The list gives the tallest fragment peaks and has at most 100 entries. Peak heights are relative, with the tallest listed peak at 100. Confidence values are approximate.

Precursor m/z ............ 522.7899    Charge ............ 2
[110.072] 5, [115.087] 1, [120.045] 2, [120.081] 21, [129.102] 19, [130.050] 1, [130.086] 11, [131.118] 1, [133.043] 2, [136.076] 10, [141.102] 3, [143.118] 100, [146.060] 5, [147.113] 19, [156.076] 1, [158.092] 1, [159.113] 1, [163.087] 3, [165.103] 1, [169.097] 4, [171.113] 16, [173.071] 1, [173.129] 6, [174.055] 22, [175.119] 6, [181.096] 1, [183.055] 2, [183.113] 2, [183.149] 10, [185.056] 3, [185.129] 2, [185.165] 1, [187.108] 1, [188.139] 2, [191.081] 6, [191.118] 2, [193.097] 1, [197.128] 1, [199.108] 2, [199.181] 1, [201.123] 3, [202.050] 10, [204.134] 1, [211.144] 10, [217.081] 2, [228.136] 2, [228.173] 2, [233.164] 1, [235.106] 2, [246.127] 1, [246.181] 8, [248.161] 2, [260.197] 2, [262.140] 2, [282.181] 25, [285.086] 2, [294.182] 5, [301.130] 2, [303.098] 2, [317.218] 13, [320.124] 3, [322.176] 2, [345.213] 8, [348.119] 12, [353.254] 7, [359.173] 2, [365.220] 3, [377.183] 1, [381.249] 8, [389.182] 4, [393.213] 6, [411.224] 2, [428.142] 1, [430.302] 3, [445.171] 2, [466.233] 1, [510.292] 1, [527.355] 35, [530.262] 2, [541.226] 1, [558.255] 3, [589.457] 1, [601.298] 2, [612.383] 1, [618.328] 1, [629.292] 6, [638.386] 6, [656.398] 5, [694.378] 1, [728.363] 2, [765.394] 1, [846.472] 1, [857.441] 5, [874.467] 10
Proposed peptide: GIW[Dioxidation]EPLAVK (90%)
Mods: dioxidation on W3 | Formula: C49H77N11O14 | Share of listed intensity explained: 60% | Measured neutral mass: 1043.565 Da | Residues whose order the peaks leave open: G1-I2
Fragment matches:
- 147.113: y1
- 246.181: y2
- 317.218: y3
- 430.302: y4
- 527.355: y5
- 656.398: y6
- 874.467: y7
- 171.113: b2
- 389.182: b3
- 728.363: b6
- 129.102: y1-18
- 130.086: y1-17
- 638.386: y6-18
- 857.441: y7-17
- 143.118: a2
- 183.149: PL-28 internal
- 185.129: LA internal
- 211.144: PL internal
- 282.181: PLA internal
- 320.124: W[Dioxidation]E-28 internal
- 348.119: W[Dioxidation]E internal
- 381.249: PLAV internal
- 411.224: EPLA internal
- 445.171: W[Dioxidation]EP internal
- 558.255: IW[Dioxidation]EP internal

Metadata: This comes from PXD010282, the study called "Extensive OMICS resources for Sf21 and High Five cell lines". Organisms in this study: Spodoptera frugiperda and Trichoplusia ni. Sample details: strain: Sf21; material: cells; extract: tryptic peptides, high pH reversed-phase prefractionated; method: MaxQuant Andromeda peak list, HCD FTMS. Proteins were digested with trypsin. Peaks come from MaxQuant's processed lists, in which most multiply charged fragments are given as 1+.